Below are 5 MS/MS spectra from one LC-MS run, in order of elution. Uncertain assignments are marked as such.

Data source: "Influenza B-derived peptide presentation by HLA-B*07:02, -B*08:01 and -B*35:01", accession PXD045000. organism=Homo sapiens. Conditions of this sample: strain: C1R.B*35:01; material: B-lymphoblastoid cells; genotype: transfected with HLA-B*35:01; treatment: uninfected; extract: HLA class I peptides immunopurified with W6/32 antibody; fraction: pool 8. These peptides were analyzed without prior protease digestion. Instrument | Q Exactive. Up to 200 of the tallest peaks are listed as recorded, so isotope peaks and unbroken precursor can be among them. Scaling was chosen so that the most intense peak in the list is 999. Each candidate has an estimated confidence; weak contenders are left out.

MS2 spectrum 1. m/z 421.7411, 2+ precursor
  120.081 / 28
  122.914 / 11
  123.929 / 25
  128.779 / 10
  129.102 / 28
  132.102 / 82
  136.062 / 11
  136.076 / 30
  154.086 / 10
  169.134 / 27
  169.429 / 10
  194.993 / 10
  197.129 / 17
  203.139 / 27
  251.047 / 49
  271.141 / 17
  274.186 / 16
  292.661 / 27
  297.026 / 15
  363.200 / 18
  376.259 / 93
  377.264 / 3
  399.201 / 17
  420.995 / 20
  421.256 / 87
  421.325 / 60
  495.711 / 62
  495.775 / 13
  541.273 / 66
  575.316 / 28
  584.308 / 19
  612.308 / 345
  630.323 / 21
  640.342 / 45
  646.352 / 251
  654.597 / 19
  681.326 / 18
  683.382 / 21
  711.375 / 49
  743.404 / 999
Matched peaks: 743.404 y7, 612.308 internal PARSEA, 646.352 y6, 132.102 y1, 541.273 internal PARSE, 711.375 b7, 640.342 b6, 575.316 y5, 169.134 a2, 203.139 y2, 683.382 a7, 363.200 y7-H2O 2+, 197.129 b2
Best hit: VPARSEAL
Assignment confidence: 95%
PTMs: none; Formula: C36H63N11O12; Calculated monoisotopic mass: 841.4658 Da; Precursor error: +2.2 ppm; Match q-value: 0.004; Protein match: Death-inducer obliterator 1 (DIDO1, Q9BTC0); Measured neutral mass: 841.468 Da; Residues whose order the peaks leave open: R4-E6

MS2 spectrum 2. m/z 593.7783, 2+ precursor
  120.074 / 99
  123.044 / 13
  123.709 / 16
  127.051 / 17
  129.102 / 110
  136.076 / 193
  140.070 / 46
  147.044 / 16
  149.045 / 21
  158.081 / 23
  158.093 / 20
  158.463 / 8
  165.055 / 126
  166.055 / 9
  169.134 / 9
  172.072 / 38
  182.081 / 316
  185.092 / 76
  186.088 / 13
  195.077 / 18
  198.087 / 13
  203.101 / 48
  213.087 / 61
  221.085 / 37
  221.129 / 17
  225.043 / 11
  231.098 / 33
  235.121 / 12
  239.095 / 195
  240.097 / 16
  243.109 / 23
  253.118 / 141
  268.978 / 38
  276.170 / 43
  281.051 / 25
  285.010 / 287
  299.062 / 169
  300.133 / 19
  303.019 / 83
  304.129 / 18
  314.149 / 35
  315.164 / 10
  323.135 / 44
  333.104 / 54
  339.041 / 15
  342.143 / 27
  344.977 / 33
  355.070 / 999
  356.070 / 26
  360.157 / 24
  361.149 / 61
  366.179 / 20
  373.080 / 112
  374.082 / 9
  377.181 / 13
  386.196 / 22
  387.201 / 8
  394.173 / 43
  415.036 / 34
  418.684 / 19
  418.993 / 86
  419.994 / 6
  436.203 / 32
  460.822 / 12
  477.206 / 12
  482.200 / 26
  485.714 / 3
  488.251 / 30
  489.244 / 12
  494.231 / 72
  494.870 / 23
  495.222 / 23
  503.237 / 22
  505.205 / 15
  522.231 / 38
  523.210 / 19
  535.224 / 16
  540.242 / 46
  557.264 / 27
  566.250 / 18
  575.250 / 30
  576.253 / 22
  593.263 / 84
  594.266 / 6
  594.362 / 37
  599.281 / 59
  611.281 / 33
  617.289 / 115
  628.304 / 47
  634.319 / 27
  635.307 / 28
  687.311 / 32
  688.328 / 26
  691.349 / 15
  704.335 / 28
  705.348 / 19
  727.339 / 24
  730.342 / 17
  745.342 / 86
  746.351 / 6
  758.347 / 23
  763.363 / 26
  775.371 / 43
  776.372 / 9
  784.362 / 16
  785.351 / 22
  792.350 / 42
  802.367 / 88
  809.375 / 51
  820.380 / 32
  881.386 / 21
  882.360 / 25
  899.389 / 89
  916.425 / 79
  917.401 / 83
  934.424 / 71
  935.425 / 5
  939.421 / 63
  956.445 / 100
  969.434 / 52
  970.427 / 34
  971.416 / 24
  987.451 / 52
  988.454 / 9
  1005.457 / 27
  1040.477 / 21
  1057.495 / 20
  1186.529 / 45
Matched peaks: 182.081 y1, 136.076 immonium Y, 253.118 y2, 617.289 b5-H2O, 956.445 y8, 802.367 b7-H2O, 745.342 b6-H2O, 917.401 b8-NH3, 916.425 b8-H2O, 494.231 b9-H2O 2+, 934.424 b8, 939.421 y8-NH3, 213.087 b2-H2O, 987.451 b9-H2O, 809.375 y7, 203.101 a2, 1186.529 parent, 792.350 y7-NH3, 231.098 b2, 820.380 b7, 488.251 b4-H2O, 635.307 b5, 1005.457 b9, 763.363 b6, 360.157 b3-H2O, 243.109 internal GNA, 503.237 b9 2+, 1040.477 y9-NH3, 1057.495 y9, 988.454 b9-H2O isotope, 746.351 b6-H2O isotope, 935.425 b8 isotope
Best hit: ETFKEQGNAY
Assignment confidence: 99%
PTMs: none; Formula: C52H75N13O19; Calculated monoisotopic mass: 1185.5302 Da; Precursor error: +10.0 ppm; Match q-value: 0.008; Protein match: DnaJ homolog subfamily C member 7 (DNAJC7, Q99615); Measured neutral mass: 1185.542 Da; Residues whose order the peaks leave open: K4-E5

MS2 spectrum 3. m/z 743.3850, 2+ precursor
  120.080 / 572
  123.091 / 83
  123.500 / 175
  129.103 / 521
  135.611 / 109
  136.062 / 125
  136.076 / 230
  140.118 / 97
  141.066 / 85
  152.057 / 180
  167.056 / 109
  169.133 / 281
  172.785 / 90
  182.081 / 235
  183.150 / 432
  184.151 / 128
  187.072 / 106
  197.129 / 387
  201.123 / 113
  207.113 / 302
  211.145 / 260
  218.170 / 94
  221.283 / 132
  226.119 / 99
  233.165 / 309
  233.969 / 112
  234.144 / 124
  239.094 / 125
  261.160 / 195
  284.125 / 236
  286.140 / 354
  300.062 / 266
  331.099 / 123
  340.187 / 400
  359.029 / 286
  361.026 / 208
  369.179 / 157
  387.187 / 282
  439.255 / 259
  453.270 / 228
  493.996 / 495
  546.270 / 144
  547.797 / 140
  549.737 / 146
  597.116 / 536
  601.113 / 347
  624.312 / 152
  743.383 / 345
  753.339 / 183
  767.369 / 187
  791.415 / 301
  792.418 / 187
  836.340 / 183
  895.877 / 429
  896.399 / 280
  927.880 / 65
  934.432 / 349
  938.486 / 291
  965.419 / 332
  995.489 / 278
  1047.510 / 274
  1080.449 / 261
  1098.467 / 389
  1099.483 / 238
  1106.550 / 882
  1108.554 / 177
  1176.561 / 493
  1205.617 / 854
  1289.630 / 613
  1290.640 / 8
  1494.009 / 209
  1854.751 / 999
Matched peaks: 1205.617 b11, 1289.630 y11, 1176.561 y10, 340.187 internal PIE, 197.129 b2, 934.432 y8, 743.383 parent 2+, 169.133 a2, 1047.510 y9, 439.255 b4, 182.081 y1, 136.076 immonium Y, 453.270 internal PIEI, 546.270 y4, 1290.640 y11 isotope
Best hit: VPIEIEGTTHQVY
Assignment confidence: 99%
PTMs: none; Formula: C67H104N16O22; Calculated monoisotopic mass: 1484.7511 Da; Precursor error: +2.9 ppm; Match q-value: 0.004; Protein match: Carboxy-terminal domain RNA polymerase II polypeptide A small phosphatase 2 (CTDSP2, O14595); Measured neutral mass: 1484.755 Da; Residues whose order the peaks leave open: V1-P2, E6-T9, H10-Q11

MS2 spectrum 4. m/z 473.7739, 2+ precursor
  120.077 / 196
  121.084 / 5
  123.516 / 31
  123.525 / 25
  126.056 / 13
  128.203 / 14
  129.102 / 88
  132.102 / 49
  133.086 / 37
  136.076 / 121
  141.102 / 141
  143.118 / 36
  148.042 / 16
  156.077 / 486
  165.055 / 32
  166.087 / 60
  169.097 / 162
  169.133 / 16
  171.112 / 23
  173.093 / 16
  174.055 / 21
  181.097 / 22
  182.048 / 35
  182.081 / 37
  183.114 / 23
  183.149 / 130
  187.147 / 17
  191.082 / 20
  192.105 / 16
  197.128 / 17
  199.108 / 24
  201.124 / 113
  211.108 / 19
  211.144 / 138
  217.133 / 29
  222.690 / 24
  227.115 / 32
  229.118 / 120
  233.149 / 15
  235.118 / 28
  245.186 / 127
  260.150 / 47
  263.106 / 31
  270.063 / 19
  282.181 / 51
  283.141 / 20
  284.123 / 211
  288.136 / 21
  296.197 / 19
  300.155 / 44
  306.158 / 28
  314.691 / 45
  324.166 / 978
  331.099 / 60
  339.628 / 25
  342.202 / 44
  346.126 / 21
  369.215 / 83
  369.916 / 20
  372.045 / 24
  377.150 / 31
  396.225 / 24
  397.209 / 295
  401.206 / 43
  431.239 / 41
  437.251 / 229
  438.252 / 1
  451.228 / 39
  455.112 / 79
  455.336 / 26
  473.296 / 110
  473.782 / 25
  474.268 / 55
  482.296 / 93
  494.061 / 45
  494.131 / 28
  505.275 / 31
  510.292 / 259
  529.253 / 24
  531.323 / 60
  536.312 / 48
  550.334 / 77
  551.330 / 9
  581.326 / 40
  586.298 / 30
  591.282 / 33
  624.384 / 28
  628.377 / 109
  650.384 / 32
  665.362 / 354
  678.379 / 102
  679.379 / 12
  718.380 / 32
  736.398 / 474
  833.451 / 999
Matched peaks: 833.451 y8, 156.077 y1, 736.398 y7, 397.209 b4, 510.292 b5, 437.251 y4, 284.123 internal PDA, 211.144 b2, 183.149 a2, 482.296 a5, 369.215 a4, 550.334 y5, 282.181 internal AIP, 300.155 internal DAI, 227.115 y2, 438.252 y4 isotope
Best hit: LPDAIPLAH
Assignment confidence: 40%
Competing matches: LPLDALPAH (confidence 25%); LPDAILPAH (confidence 10%); LPADIPLAH (confidence 10%)
Measured neutral mass: 945.533 Da

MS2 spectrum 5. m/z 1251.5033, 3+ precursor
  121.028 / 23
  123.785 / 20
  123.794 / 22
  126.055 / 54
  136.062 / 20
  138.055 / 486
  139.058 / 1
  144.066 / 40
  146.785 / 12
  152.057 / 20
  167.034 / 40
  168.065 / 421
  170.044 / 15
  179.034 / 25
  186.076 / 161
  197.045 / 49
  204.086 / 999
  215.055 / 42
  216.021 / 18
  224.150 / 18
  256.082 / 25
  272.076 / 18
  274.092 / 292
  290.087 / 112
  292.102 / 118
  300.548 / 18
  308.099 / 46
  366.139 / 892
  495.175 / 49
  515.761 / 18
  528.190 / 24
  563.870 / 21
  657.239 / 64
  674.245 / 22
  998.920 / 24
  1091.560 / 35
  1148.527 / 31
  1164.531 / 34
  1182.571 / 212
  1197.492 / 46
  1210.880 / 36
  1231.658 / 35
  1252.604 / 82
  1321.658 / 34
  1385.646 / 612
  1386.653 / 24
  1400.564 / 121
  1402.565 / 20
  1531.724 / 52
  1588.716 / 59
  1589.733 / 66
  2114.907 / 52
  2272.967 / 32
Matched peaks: -
Best hit: no peptide assigned
Measured neutral mass: 3751.488 Da